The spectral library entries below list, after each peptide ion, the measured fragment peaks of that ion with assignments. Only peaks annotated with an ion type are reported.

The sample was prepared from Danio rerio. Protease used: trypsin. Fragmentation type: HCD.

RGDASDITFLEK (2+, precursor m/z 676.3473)
147.113(536) y1
215.140(66) internal-IT
233.166(59) internal-FL-CO
243.135(50) internal-LE
258.145(486) y2-H2O
261.160(60) internal-FL
276.156(370) y2
329.158(171) b3
389.241(290) y3
399.692(354) b8-H2O(2+)
408.697(248) b8(2+)
473.226(151) b9-H2O(2+)
536.308(114) y4
585.227(64) b6-NH3
602.254(687) b6
637.357(75) y5
667.343(131) p-H2O(2+)
715.339(341) b7
750.441(89) y6
788.392(100) a8
798.375(545) b8-H2O
816.386(724) b8
935.461(424) a9
945.443(52) b9-H2O
946.432(51) b9-NH3
963.455(999) b9
1048.546(428) a10
1076.541(485) b10
1177.588(215) a11
1205.580(424) b11
How sure: 99%

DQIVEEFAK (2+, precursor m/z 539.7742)
120.081(117) Imm-F
129.103(138) y1-H2O
130.087(66) y1-NH3
147.113(186) y1
201.124(65) y2-NH3
216.098(85) a2
218.150(164) y2
226.083(123) b2-H2O
227.067(255) b2-NH3
229.119(104) internal-VE
244.093(999) b2
259.093(82) internal-EE
312.155(73) y5(2+)
357.178(124) b3
358.161(121) internal-VEE
365.219(241) y3
406.162(78) internal-EEF
471.246(70) internal-IVEE
494.262(201) y4
605.294(80) y5-H2O
623.305(368) y5
722.374(700) y6
835.458(485) y7
How sure: 99%

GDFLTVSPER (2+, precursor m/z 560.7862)
120.081(999) Imm-F
173.056(33) b2
173.129(50) internal-TV-CO
175.119(166) y1
201.124(34) internal-TV
215.140(123) internal-LT
233.165(87) internal-FL-CO
261.161(44) internal-FL
320.125(235) b3
384.189(93) y3-NH3
401.215(120) y3
471.221(48) y4-NH3
488.248(344) y4
516.247(25) b5-H2O
587.316(358) y5
670.352(27) y6-H2O
688.364(878) y6
783.440(51) y7-H2O
801.449(237) y7
948.518(26) y8
How sure: 99%